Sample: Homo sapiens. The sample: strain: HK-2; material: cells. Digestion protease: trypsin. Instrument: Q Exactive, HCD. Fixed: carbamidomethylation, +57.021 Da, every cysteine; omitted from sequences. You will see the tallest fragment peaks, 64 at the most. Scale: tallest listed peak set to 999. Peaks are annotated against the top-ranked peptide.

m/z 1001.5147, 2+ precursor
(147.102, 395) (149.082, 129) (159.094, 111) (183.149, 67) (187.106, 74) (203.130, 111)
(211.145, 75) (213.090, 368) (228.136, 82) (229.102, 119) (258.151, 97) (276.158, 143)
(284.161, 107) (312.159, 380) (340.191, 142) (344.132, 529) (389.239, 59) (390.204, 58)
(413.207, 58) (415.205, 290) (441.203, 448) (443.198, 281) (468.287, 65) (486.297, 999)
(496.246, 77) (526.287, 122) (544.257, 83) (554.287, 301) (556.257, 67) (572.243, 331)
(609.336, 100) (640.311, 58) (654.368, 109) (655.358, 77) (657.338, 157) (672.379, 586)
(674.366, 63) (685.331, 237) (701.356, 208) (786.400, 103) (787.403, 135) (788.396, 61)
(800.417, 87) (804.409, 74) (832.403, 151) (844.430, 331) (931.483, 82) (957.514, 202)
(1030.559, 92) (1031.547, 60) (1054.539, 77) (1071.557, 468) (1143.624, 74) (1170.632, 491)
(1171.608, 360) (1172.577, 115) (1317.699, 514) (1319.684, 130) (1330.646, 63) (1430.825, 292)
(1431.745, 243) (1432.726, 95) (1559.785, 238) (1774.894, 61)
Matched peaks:
  276.16 y2+ +EK
  389.24 y3+ +L
  486.30 y4+ +P
  672.38 y5+ +W
  787.40 y6+ +D
  844.43 y7+ +G
  957.51 y8+ +L
  1071.56 y9+ +N
  1170.63 y10+ +V
  1317.70 y11+ +F
  229.10 b2+ +MP
  344.13 b3+ +D
  443.20 b4+ +V
  572.24 b5+ +E
  685.33 b6+ +L
  832.40 b7+ +F
  1330.65 b12+
  258.15 y2-H2O+
  468.29 y4-H2O+
  654.37 y5-H2O+
  655.36 y5-NH3+
  1054.54 y9-NH3+
  415.21 a4+
  657.34 a6+
  804.41 a7+
  211.15 int(PL)
  213.09 int(PD)
  228.14 int(NL)
  312.16 int(PDV)
  340.19 int(PLE)
  390.20 int(ELF)
  441.20 int(PDVE)
  554.29 int(PDVEL)
  701.36 int(PDVELF)
  159.09 imm W
Top hit: MPDVELFVNLGDWPLEK, very high
Mods: none | Calculated mass: 2000.9918 Da | Mass error: +11.5 ppm | Matched intensity: 71% | Backbone bonds with an ion: 14 of 16 | Species: Homo sapiens | Neutral mass: 2001.015 Da